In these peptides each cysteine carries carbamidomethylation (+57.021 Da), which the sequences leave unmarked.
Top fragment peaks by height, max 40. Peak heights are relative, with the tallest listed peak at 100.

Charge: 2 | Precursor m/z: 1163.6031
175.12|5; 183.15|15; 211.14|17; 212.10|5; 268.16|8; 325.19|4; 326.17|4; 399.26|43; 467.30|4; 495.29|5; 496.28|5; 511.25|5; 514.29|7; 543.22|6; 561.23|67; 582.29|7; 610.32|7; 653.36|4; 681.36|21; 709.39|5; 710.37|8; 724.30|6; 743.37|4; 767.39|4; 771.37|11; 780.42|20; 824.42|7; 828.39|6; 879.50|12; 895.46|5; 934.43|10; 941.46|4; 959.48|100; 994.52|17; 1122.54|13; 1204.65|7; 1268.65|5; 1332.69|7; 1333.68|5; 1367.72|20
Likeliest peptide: VAGGPLGEVVDPLYPGGSFDPLGL
Probability: 90%
Lower-ranked matches: none close
PTMs: none
Elemental formula: C108H164N24O33
Calculated monoisotopic mass: 2325.1893 Da
Intensity explained: 79%
Backbone bonds with an ion: 9 of 23
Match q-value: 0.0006
Measured neutral mass: 2325.192 Da
Peak assignments: 959.48 y10 | 561.23 internal-PGGSFD | 399.26 y4 | 681.36 b8 | 1367.72 b14 | 780.42 b9 | 211.14 internal-PL | 994.52 b11 | 183.15 internal-PL-CO | 1122.54 y11 | 879.50 b10 | 268.16 internal-GPL | 514.29 y5 | 1332.69 y13 | 1204.65 b13 | 495.29 b6 | 496.28 y5-H2O | 212.10 internal-GGP | 326.17 internal-DPL | 941.46 y10-H2O | 325.19 internal-GGPL | 653.36 a8 | 467.30 a6

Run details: Species: Nicotiana benthamiana. Conditions of this sample: material: leaf; treatment: biotin labelling; time: 2 h; extract: streptavidin enrichment of biotinylated proteins. Protein digestion was performed with trypsin. Fragment spectra were generated by HCD and measured on Q Exactive.